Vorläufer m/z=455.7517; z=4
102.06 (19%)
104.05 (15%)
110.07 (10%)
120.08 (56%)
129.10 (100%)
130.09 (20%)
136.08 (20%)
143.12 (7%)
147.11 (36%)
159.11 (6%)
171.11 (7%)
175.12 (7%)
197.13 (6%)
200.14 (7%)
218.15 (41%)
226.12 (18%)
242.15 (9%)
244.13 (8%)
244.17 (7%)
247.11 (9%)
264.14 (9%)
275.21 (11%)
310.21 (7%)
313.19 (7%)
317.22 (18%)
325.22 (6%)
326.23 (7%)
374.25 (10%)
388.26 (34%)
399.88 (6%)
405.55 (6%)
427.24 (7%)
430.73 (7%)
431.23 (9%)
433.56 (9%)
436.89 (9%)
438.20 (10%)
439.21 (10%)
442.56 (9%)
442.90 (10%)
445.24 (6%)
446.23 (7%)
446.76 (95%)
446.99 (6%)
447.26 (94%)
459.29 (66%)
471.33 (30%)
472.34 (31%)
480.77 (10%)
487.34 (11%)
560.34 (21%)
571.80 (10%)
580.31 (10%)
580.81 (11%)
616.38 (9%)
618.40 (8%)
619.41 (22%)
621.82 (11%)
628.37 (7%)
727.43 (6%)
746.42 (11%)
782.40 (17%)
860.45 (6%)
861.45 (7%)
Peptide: KTTDKLDSVGNTTAAVAK - confident
Modified residues: none; Calculated mass: 1818.9687 Da; Matched intensity: 40%; Precursor neutral mass: 1818.978 Da
Peaks accounted for: 147.11 [y1] | 218.15 [y2] | 317.22 [y3] | 159.11 [y3^2+] | 388.26 [y4] | 459.29 [y5] | 560.34 [y6] | 446.23 [b4] | 445.24 [b8^2+] | 580.31 [b11^2+] | 129.10 [y1-H2O] | 130.09 [y1-NH3] | 200.14 [y2-H2O] | 313.19 [b3-H2O] | 571.80 [b11-NH3^2+] | 621.82 [b12-H2O^2+] | 226.12 [int(SVG-H2O)] | 242.15 [int(AAV)] | 244.13 [int(SVG)] | 580.81 [b11^2+ iso1]

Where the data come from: The sample was sourced from Acididesulfobacillus acetoxydans. Sample conditions: strain: DSM 29876; material: cells; medium: anoxic basal medium with glycerol and yeast extract; time: mid-exponential phase; treatment: nitrate as electron acceptor (20 mM nitrate). Proteins were subjected to digestion with trypsin. The measurements used Orbitrap Exploris 480 as the mass spectrometer and HCD for fragmentation.